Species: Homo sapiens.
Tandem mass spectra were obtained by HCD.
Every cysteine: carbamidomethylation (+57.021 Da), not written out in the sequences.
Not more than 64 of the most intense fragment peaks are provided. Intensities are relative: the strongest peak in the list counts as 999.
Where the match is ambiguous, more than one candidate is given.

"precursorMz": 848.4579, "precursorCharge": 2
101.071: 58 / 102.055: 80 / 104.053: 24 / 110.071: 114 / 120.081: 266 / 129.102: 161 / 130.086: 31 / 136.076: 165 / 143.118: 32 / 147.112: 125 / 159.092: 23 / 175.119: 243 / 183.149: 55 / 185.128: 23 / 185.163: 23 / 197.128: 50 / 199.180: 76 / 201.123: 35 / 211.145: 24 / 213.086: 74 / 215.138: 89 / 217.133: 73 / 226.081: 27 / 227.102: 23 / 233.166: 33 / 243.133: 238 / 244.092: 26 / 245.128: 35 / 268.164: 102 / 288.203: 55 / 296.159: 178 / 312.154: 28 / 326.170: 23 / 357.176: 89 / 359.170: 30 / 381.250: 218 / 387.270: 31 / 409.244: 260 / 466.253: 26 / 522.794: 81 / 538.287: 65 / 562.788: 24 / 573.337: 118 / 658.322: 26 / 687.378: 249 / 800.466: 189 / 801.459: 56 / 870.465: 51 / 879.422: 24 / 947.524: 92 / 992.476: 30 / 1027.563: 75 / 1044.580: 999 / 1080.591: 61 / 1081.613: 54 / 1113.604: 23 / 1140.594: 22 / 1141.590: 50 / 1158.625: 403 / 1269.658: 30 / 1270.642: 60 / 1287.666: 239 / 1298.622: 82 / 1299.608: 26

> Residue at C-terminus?
Arginine, i.e. R.

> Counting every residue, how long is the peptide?
Residue count: 15.

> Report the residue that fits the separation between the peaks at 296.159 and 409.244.
The residue matching the gap of 113.085 is leucine or isoleucine (L/I), residue mass 113.084.

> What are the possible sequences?
[-17.0265]-QAIIENPFLNGEVIR (high)

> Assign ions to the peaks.
1044.580: y9
1158.625: y10
120.081: imm. F
409.244: b4
687.378: y6
175.119: y1
1287.666: y11
243.133: internal IE
381.250: a4
800.466: y7
296.159: b3
573.337: y5
268.164: a3
947.524: y8
215.138: internal IE-CO
357.176: internal IEN
522.794: y9++
102.055: imm. E
1027.563: y9-NH3
217.133: internal PF-CO
538.287: b5
1270.642: y11-NH3
101.071: imm. Q
288.203: y2
1141.590: y10-NH3
245.128: internal PF
387.270: y3
1269.658: y11-H2O
359.170: internal NPF
226.081: internal EN-H2O
244.092: internal EN
658.322: internal PFLNGE
879.422: b8-NH3
185.128: internal AI